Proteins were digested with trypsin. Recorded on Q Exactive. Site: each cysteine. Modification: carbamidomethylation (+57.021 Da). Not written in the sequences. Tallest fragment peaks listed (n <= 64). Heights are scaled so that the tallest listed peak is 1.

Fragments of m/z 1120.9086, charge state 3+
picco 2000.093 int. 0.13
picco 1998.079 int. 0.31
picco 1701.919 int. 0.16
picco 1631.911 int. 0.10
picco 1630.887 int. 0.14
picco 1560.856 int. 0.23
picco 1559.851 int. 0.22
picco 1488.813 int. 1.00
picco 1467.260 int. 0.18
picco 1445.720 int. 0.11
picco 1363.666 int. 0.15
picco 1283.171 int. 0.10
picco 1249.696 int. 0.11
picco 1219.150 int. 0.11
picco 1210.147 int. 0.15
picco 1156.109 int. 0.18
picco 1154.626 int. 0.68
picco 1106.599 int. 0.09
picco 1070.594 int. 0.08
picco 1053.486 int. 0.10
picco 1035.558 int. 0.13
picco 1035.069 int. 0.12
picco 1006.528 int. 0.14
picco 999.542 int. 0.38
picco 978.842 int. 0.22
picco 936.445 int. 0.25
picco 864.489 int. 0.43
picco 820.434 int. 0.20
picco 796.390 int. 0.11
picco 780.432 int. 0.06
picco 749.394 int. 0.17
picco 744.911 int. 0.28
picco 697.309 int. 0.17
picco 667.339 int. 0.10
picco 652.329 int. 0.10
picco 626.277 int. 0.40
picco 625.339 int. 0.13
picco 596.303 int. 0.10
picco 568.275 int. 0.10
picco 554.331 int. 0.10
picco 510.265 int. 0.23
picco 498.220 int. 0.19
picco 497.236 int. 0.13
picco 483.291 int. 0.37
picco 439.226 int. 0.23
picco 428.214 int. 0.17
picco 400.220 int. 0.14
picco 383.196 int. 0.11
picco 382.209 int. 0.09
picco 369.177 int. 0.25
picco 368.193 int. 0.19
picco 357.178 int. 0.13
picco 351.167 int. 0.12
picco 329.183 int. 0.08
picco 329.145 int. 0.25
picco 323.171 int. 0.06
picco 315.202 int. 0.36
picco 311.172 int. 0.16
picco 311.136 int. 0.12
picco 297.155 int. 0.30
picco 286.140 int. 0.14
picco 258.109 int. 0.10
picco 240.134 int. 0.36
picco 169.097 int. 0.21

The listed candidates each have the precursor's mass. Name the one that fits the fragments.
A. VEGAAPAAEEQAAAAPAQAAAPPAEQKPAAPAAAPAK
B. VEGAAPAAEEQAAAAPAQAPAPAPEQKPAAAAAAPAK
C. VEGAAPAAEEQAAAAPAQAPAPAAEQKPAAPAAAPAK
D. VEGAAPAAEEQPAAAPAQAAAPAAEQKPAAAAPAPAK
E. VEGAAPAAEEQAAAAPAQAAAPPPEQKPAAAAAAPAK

Answer D: VEGAAPAAEEQPAAAPAQAAAPAAEQKPAAAAPAPAK. Compare the matched b and y ions: 14 for A, 16 for B, 18 for C, 27 for D and 12 for E.

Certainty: 0.99
Peaks accounted for: 1488.81 = y16, 1154.63 = y26^2, 864.49 = y10, 626.28 = int(PAAEEQ), 999.54 = y22^2, 483.29 = y5, 315.20 = y3, 240.13 = int(AAP), 1998.08 = y22, 297.16 = int(QPA), 744.91 = y16^2, 329.15 = int(AEQ), 369.18 = int(PAAE), 1560.86 = y17+i, 510.27 = int(PAQAAA), 1559.85 = y17, 169.10 = int(AP), 368.19 = int(QPAA), 498.22 = int(PAAEE), 1467.26 = y32^2, 428.21 = b5, 1701.92 = y19, 311.17 = int(AAPA), 1210.15 = y27-NH3^2, 1363.67 = b15, 400.22 = a5, 1630.89 = y18, 286.14 = b3, 625.34 = y13^2, 357.18 = b4, 497.24 = int(PAAEQ), 1035.07 = y23^2, 311.14 = int(AEQ-H2O), 796.39 = b9, 1249.70 = y13, 667.34 = b8, 258.11 = int(EQ), 596.30 = b7, 1283.17 = y28^2, 1053.49 = b11, 554.33 = y6, 382.21 = int(PAAAA), 329.18 = a4, 1070.59 = y24^2, 780.43 = y17^2